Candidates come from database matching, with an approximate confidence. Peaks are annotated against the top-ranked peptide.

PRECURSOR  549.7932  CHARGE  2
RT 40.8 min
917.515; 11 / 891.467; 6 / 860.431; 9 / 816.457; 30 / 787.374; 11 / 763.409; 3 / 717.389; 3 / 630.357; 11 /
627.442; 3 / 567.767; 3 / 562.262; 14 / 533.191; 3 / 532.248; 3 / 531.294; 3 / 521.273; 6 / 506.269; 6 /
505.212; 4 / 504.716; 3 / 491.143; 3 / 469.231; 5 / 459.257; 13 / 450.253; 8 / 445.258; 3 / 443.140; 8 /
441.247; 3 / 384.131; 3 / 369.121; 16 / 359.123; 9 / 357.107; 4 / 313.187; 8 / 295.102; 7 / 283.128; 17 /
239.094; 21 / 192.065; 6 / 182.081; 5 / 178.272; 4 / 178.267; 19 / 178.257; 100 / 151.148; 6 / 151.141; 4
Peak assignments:
| m/z | ion |
|---|---|
| 182.081 | y1 +Y |
| 283.128 | y2 +T |
| 469.231 | y4 +SV |
| 506.269 | y9(2+) |
| 531.294 | b5 |
| 630.357 | b6 +V |
| 717.389 | b7 +S |
| 816.457 | b8 +V |
| 917.515 | b9 +T |
| 459.257 | b9(2+) |
| 450.253 | b9-18(2+) |
Possible sequences:
  SRLSSVSVTY (0.99)
PTMs: none | Calculated monoisotopic mass: 1097.5717 Da | Mass error: +0.1 ppm | Bond coverage: 6 of 9 | Species: Homo sapiens | Observed mass: 1097.572 Da | Order not shown by the fragments: R2-S5

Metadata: Sample source (organism): Homo sapiens. Conditions of this sample: material: brain tumor tissue; clinical group: medulloblastoma; extract: HLA class I immunoprecipitation (W6/32). Protease treatment was omitted before the peptides were measured. Acquisition: CID on Orbitrap Fusion Lumos.